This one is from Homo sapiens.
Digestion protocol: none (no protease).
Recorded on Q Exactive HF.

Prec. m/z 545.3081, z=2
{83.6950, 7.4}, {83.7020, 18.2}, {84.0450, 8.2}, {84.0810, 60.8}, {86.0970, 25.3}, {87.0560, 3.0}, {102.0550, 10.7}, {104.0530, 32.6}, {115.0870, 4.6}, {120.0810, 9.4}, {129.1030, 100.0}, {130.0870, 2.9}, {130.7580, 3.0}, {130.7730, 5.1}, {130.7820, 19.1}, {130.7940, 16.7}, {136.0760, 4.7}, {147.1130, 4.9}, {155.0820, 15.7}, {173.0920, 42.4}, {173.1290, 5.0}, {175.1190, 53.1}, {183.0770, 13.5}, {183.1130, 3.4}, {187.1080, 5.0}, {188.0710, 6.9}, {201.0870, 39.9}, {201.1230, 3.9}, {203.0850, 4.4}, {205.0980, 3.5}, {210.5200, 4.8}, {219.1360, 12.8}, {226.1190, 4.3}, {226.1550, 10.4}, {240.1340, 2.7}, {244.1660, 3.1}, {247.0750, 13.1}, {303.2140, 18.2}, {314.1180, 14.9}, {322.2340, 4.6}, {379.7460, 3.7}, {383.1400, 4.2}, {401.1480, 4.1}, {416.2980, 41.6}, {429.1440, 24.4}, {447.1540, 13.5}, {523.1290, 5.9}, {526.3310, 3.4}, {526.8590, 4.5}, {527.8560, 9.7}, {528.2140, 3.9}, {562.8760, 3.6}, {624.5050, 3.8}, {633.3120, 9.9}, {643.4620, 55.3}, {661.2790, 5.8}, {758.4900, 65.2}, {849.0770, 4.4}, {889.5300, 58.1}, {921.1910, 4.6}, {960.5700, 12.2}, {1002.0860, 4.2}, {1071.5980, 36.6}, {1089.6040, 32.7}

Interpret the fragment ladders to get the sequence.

The neutral mass of the precursor (m/z 545.3081, 2+) is 1088.602 Da.

Start at 19.018 (water plus a proton) and follow the y series from the C-terminus:
y1 175.1190: +156.1012 = R
y2 303.2140: +128.0950 = K
y3 416.2980: +113.0840 = L/I
y5 643.4620: +227.1640 = a gap (could be K + V, in either order)
y6 758.4900: +115.0280 = D
y7 889.5300: +131.0400 = M
y8 960.5700: +71.0400 = A
Remainder from the last y ion to MH+: 129.04 = E

For the b series, read from the N-terminus and start from a proton (1.007):
b2 201.0870: +200.0797 = a gap (could be A + E, or C + P, in either order)
b4 447.1540: +246.0670 = a gap (could be D + M, in either order)

These steps get as far as EAMD<227.1640>LKR, leaving the gaps open. L = Leu or Ile.

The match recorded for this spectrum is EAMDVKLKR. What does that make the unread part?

VK accounts for the 227.1640 gap (calc. 227.163).
The peptide's calculated mass is 1088.601 Da.

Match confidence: 99%
Labelled peaks: 84.05: imm E-H2O; 84.08: imm K-NH3; 86.10: imm L/I; 102.06: a_1; 104.05: imm M; 173.09: a_2; 175.12: y_1; 183.08: b_2-H2O; 201.09: b_2; 203.09: int(AM); 247.08: int(MD); 303.21: y_2; 314.12: b_3-H2O; 322.23: y_5 2+; 379.75: y_6 2+; 416.30: y_3; 429.14: b_4-H2O; 447.15: b_4; 528.21: b_5-H2O; 643.46: y_5; 758.49: y_6; 889.53: y_7; 960.57: y_8; 1089.60: parent